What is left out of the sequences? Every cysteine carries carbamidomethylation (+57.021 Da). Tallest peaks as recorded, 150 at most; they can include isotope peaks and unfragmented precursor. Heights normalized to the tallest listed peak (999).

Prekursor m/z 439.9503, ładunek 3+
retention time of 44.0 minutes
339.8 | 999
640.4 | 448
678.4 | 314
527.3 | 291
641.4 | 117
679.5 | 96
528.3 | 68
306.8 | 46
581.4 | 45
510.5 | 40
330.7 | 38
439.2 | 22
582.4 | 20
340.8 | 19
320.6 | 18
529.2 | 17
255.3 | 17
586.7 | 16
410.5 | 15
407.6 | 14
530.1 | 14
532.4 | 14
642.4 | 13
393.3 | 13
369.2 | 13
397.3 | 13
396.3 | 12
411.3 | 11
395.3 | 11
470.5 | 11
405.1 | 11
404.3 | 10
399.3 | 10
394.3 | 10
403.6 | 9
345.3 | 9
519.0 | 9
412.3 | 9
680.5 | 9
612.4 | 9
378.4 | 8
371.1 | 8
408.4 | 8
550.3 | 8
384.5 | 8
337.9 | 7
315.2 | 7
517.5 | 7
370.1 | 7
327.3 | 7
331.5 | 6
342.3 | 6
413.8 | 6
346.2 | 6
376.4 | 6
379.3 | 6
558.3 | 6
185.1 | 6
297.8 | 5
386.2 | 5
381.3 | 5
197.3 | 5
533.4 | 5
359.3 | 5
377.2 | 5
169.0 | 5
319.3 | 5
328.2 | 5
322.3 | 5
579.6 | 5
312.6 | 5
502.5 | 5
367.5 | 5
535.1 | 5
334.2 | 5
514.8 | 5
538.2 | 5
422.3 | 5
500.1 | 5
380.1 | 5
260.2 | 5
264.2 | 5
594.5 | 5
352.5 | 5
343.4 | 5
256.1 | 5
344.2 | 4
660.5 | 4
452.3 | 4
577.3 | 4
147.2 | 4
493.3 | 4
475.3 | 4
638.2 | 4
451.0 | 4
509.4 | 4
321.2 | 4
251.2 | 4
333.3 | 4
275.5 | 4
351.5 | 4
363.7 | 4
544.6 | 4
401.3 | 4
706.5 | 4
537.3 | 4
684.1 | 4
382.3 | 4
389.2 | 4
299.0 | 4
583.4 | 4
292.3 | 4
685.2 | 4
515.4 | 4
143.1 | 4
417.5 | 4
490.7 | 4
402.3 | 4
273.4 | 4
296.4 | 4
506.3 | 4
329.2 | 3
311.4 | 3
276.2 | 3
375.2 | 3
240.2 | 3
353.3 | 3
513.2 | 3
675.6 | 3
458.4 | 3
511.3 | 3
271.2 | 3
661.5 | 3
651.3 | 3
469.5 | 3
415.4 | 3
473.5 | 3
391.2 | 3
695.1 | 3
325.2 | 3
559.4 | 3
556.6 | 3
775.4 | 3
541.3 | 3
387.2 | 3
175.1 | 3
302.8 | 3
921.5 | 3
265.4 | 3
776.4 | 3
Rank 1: RLVTGIPAIHIK (0.99)
Modifications: none | Chemical formula: C61H108N18O14 | Matched intensity: 72% | Bonds covered: 3 of 11 | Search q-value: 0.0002 | Protein match: Uncharacterized protein (TCDM_10537, V5D2Y5) | Residues: 238-249 | Residues the ladder does not order: R1-G5, P7-A8, I9-K12
Peak annotations:
  339.8 y6²⁺
  640.4 b6
  678.4 y6
  527.3 b5
  641.4 b6 iso1
  679.5 y6 iso1
  528.3 b5 iso1
  510.5 y4
  330.7 y6-H2O²⁺
  511.3 y4 iso1

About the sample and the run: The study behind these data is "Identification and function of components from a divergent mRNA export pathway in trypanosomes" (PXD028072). Sample species: Trypanosoma cruzi Dm28c. Digest: trypsin. Acquired on LTQ Orbitrap XL ETD. The fragment scans are low resolution (about ±0.5 m/z).